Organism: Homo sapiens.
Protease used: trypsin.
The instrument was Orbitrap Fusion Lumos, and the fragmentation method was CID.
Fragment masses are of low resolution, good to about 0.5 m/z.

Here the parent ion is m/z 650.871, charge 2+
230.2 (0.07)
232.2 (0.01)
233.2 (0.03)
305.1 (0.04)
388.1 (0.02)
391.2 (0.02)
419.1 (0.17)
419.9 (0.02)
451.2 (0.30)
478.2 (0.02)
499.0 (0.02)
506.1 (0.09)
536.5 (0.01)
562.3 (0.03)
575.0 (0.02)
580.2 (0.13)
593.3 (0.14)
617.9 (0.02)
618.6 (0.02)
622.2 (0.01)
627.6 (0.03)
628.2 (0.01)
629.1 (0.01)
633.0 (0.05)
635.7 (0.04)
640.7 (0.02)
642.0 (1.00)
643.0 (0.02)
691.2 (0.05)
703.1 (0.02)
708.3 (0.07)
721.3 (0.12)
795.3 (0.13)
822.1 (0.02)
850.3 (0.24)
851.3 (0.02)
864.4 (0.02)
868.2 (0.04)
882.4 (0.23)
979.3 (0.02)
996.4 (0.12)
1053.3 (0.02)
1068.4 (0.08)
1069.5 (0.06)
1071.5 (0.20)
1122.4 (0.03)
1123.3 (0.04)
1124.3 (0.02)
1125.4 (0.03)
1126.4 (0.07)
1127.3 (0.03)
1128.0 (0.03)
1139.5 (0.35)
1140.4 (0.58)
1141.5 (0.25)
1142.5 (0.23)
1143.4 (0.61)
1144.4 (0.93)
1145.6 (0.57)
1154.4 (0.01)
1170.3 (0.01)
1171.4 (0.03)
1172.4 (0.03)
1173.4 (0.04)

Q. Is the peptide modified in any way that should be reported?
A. Yes. What should be reported: a TMTpro tag on the N-terminus and a TMTpro tag on K7.

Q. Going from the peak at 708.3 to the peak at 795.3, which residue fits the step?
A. Difference 87.0, in line with serine (S) (residue mass 87.0).

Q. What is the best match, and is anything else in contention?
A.
* [TMTpro]-SGGSQEK[TMTpro] - 90%

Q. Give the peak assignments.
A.
ion	m/z
prec-H2O++	642.0
y1	451.2
b6	850.3
b4	593.3
y4	795.3
y2	580.2
b5	721.3
b3	506.1
y3	708.3
y3-NH3	691.2
y2-H2O	562.3
b6 M+1	851.3

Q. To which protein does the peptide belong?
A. Lysine-specific demethylase 9 (RSBN1, Q5VWQ0), residues 93 to 99.

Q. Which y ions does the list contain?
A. y1, y2, y3 and y4.

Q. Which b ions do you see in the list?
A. b3, b4, b5 and b6.